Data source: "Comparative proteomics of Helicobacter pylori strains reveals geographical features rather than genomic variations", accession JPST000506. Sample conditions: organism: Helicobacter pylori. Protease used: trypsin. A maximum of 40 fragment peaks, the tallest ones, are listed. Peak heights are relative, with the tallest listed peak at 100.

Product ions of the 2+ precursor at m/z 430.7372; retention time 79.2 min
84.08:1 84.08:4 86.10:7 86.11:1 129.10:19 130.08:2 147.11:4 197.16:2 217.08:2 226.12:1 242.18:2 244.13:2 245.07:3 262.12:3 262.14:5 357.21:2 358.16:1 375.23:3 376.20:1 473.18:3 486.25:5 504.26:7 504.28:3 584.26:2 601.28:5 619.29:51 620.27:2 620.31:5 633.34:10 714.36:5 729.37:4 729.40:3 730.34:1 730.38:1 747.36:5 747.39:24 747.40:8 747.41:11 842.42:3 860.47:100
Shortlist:
#1 IKDELDK 0.99
Modifications: none
Theoretical neutral mass: 859.4651 Da
Share of listed intensity explained: 69%
Backbone bonds with an ion: 6 of 6
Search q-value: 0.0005
Ions assigned: {"immonium L/I": 86.10, "y(1)": 147.11, "y(2)-H2O": 244.13, "y(2)": 262.14, "b(3)": 357.21, "int. DEL": 358.16, "y(3)": 375.23, "b(4)": 486.25, "y(4)": 504.26, "y(5)-H2O": 601.28, "y(5)": 619.29, "b(6)": 714.36, "y(6)-H2O": 729.37, "y(6)": 747.39, "precursor": 860.47}